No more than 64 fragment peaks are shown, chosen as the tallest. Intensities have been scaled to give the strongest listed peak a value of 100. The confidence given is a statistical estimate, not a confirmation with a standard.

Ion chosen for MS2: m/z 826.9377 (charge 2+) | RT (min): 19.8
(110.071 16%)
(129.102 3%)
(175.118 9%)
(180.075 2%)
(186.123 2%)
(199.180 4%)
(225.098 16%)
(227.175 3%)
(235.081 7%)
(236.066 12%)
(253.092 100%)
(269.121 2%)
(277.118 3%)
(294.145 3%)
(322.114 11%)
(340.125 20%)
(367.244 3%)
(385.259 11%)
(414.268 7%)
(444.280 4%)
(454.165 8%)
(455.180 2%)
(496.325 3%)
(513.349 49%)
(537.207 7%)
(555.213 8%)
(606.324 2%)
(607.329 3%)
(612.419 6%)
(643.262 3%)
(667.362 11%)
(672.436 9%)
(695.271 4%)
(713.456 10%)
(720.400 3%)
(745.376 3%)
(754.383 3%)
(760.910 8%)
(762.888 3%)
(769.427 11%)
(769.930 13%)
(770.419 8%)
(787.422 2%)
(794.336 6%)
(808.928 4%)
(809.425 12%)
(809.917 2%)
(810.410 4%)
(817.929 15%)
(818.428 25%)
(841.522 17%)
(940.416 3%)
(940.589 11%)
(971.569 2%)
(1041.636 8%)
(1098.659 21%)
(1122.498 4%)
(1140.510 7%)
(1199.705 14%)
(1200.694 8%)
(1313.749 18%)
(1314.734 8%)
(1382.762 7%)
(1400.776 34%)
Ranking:
- DHSNTGTVQTVPLRK, probability 99%
Chemical formula: C69H117N23O24; Calculated monoisotopic mass: 1651.8642 Da; Precursor mass error: -2.0 ppm; Backbone bonds with an ion: 11 of 14; Protein match: Zinc finger protein 516 (ZNF516, Q92618); Location: 1147-1161; Order not fixed by the main ion series: P12-K15
Explained peaks:
ion	m/z
y4	513.349
y5	612.419
y7	841.522
y8	940.589
y9	1041.636
y10	1098.659
y11	1199.705
y12	1313.749
y13	1400.776
y14++	769.427
b2	253.092
b3	340.125
b4	454.165
b5	555.213
b9	940.416
y1-H2O	129.102
y4-NH3	496.325
y13-H2O	1382.762
y14-NH3++	760.910
b2-H2O	235.081
b3-H2O	322.114
b5-H2O	537.207
b7-H2O	695.271
b8-H2O	794.336
b14-NH3++	745.376
a2	225.098
prec-H2O++	817.929
prec-NH3++	818.428
int. PLR	367.244
immonium H	110.071
y14++ M+1	769.930

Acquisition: The analysed material came from Homo sapiens. Conditions of this sample: run type: fraction series; strain: MHCC97H; material: cells; health: hepatocellular carcinoma; method: Q Exactive, data-dependent LC-MS/MS. Fragmentation method: HCD.